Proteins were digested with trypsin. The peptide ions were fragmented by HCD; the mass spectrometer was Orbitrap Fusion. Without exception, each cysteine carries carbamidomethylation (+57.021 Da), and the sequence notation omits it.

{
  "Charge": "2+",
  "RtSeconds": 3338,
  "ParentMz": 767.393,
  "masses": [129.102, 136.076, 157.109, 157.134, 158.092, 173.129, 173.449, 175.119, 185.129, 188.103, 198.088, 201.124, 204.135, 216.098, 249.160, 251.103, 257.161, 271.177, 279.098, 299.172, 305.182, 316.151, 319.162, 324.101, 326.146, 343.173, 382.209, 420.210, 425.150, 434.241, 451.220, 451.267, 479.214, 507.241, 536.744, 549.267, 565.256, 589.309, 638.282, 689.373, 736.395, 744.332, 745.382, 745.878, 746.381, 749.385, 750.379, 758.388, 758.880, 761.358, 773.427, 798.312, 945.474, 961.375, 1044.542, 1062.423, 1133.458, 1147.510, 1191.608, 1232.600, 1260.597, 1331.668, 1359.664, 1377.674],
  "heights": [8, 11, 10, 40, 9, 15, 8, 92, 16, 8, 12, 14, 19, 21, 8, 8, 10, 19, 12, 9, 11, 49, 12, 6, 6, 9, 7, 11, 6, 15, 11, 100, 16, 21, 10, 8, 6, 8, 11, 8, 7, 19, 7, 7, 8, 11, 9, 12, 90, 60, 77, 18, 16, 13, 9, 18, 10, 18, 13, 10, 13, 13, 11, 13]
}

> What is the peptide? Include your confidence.
RGEFVGDGGNTGLVR, high

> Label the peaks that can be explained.
175.119: y1
773.427: y8
945.474: y10
1044.542: y11
1191.608: y12
1377.674: y14
343.173: b3
589.309: b5
761.358: b7
1147.510: b12
1260.597: b13
1359.664: b14
157.109: y1-18
158.092: y1-17
257.161: y2-17
326.146: b3-17
744.332: b7-17
536.744: b11-18(2+)
565.256: b12-18(2+)
1232.600: a13
1331.668: a14
758.388: precursor-18(2+)
758.880: precursor-17(2+)
188.103: int(NT-28)
198.088: int(NT-18)
216.098: int(NT)
Likely also present: AINTATYCMSTDGK (2+, m/z 766.84): b2 185.129, y2 204.135, b3 299.172, y3 319.162, y4 420.210, y5 507.241, y6 638.282, y7 798.312, y8 961.375, y9 1062.423, y10 1133.458